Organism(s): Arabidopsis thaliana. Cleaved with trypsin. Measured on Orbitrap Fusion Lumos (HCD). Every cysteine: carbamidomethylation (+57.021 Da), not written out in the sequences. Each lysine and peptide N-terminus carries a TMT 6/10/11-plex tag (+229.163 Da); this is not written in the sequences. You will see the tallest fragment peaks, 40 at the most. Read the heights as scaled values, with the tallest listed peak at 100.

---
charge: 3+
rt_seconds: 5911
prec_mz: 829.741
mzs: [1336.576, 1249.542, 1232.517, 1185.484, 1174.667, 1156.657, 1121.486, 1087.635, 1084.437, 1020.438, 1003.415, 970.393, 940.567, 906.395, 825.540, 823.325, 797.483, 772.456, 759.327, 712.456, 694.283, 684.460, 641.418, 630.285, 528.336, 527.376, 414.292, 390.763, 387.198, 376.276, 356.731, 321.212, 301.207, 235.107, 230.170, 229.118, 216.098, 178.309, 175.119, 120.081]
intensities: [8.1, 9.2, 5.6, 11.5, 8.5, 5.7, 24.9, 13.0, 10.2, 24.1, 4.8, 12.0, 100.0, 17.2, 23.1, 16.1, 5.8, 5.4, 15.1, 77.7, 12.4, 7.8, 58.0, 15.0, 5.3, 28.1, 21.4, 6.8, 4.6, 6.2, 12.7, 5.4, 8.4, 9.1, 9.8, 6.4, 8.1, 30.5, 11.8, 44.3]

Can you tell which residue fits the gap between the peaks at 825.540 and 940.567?
Delta = 115.027; match: aspartate (D) (residue mass 115.027).

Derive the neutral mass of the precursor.
Evaluating 3 × (m/z − 1.00728) gives 2486.201 Da.

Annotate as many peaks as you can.
175.119 is y1 +R, 694.283 is y5, 823.325 is y6 +E, 970.393 is y7 +F, 1084.437 is y8 +N, 1185.484 is y9 +T, 301.207 is b1 +A, 414.292 is b2 +L, 527.376 is b3 +L, 641.418 is b4 +N, 712.456 is b5 +A, 825.540 is b6 +L, 940.567 is b7 +D, 1087.635 is b8 +F, 1174.667 is b9 +S, 387.198 is y3-CH4SO, 630.285 is y5-CH4SO, 759.327 is y6-CH4SO, 906.395 is y7-CH4SO, 1020.438 is y8-CH4SO, 1121.486 is y9-CH4SO, 1249.542 is y10-CH4SO, 1336.576 is y11-CH4SO, 1156.657 is b9-H2O, 684.460 is a5, 216.098 is int. SQ, 229.118 is int. LD, 235.107 is int. FS, 120.081 is imm. F, 230.170 is intact tag

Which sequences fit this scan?
1. ALLNALDFSQTNFENEM(+15.99)ER: very high

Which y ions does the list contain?
y1, y5, y6, y7, y8 and y9.

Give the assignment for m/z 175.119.
m/z 175.119 is identified as y1, representing the last residue (R), charge 1+.

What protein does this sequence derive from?
Importin N-terminal domain-containing protein (AXX17_At3g08530, A0A178VBV4), residues 201 to 219; it is shared, with other genes numbering 5.